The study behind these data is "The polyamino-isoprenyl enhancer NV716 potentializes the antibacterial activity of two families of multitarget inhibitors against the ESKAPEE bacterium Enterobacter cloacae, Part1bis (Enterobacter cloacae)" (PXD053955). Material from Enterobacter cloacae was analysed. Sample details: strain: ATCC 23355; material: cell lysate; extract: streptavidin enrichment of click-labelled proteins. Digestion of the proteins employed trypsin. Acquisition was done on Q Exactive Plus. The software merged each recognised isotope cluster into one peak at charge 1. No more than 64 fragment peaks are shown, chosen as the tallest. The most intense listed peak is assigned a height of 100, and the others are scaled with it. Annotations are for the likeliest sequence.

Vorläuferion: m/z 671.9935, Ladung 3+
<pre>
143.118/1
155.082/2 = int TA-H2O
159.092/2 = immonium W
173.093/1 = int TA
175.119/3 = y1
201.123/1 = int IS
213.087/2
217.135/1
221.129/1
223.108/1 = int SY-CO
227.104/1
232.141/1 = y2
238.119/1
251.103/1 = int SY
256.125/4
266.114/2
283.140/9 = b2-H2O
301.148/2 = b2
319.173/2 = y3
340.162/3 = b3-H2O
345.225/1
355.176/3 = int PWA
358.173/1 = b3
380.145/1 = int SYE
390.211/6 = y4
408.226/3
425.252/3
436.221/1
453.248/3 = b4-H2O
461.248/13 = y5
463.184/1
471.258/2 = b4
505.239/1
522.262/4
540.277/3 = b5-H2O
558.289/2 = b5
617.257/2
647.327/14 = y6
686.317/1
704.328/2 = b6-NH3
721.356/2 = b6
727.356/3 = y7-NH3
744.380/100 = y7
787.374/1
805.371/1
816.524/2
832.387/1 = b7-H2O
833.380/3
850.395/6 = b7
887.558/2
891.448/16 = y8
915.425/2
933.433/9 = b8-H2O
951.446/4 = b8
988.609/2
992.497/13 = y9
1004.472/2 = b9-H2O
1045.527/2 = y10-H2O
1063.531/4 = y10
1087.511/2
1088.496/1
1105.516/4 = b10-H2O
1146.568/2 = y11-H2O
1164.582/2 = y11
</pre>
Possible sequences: {"(carb)-EKGISYETATFPWAASGR": "low", "EK(carb)GISYETATFPWAASGR": "low"}
The peaks do not settle the modification site.
Precursor neutral mass: 2012.959 Da